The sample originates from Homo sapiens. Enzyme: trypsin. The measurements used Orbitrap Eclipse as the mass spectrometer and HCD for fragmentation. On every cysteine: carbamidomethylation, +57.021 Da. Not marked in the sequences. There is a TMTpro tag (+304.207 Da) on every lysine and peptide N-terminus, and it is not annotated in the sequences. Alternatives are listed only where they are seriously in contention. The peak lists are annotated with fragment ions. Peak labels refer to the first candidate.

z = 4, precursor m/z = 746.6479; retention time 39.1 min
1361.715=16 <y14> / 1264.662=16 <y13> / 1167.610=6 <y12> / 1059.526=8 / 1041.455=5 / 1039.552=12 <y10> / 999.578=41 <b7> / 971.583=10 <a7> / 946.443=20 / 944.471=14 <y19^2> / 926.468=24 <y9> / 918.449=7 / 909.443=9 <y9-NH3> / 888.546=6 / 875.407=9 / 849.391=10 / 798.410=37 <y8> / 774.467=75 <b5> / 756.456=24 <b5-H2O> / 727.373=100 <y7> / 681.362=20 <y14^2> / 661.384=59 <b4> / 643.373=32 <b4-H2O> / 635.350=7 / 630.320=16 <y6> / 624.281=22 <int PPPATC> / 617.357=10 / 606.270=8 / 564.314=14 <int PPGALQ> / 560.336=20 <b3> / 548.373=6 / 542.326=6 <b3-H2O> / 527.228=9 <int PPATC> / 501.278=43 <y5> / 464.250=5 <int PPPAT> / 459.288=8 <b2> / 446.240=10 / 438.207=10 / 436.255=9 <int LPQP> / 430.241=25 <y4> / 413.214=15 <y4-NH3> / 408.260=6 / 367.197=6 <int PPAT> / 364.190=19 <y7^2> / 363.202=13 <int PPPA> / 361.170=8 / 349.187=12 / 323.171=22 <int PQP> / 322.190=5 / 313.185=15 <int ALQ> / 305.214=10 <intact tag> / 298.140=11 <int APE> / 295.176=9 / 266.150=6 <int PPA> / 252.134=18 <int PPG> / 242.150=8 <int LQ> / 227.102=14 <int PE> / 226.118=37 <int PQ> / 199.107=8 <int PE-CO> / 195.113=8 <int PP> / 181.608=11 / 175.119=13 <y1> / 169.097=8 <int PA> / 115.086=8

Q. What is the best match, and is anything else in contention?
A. PGTTLPQPPPATCPPGALQAPEAPASR, probability 0.99

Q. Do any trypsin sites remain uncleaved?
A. No missed sites.